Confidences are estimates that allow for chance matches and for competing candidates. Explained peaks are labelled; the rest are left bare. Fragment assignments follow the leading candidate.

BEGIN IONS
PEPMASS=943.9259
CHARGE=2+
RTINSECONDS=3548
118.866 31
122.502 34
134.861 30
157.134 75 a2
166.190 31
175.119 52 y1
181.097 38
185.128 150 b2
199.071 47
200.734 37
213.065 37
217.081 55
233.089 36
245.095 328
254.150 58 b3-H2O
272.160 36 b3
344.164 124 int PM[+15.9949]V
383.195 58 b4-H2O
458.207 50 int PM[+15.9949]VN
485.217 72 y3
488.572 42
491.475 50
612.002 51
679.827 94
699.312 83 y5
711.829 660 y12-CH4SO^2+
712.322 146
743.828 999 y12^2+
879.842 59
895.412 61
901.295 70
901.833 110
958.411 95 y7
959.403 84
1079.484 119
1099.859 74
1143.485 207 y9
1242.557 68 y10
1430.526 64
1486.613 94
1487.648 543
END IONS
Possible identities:
* ALSEPM[+15.9949]VNAC[+57.0215]VDVYM[+15.9949]R - 0.99
Formula: C78H127N21O27S3
Calculated mass: 1885.8372 Da
Mass error: +0.0 ppm
Cleavages seen: 9 of 15
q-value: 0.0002
Species: Drosophila melanogaster
Measured neutral mass: 1885.837 Da

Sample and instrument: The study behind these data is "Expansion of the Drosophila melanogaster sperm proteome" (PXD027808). The sample material stems from Drosophila melanogaster. Conditions of this sample: strain: w1118; material: sperm from seminal vesicles; time: 7 days old; medium: cornmeal medium. The protease used was trypsin. Recorded on Q Exactive.